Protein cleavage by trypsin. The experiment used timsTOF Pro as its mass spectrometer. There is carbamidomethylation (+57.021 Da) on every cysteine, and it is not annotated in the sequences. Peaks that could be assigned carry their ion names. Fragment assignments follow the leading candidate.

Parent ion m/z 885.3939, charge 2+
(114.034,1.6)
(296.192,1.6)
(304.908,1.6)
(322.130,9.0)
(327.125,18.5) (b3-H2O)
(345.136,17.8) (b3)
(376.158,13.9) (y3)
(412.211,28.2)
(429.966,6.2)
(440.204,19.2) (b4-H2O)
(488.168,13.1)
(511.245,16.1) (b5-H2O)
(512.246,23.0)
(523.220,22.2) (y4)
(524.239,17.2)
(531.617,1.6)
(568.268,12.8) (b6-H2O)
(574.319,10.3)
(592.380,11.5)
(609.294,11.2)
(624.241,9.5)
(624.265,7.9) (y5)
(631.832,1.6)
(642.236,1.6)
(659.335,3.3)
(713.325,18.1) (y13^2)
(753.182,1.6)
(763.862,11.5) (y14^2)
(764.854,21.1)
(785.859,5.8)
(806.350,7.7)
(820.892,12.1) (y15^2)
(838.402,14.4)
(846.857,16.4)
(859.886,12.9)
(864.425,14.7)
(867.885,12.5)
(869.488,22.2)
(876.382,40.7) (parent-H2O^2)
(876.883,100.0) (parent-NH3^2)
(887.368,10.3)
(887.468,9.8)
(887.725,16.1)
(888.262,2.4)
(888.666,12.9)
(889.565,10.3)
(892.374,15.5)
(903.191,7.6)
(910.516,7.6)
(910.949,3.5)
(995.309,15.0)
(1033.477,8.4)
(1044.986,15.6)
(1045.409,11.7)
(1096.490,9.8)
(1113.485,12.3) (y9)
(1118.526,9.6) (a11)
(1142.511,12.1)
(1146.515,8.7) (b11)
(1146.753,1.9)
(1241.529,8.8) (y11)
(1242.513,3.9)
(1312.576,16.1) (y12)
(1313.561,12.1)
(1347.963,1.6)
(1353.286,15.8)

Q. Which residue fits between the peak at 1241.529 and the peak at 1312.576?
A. Measured gap 71.047 versus residue mass 71.037: a match to alanine (A).

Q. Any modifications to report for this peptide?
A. None.

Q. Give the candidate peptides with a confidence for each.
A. ENTIAGANHTHTFYGH
Posterior probability: 99%

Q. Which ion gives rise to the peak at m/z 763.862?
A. m/z 763.862 is y14^2: the last 14 residues (TIAGANHTHTFYGH), charge 2+.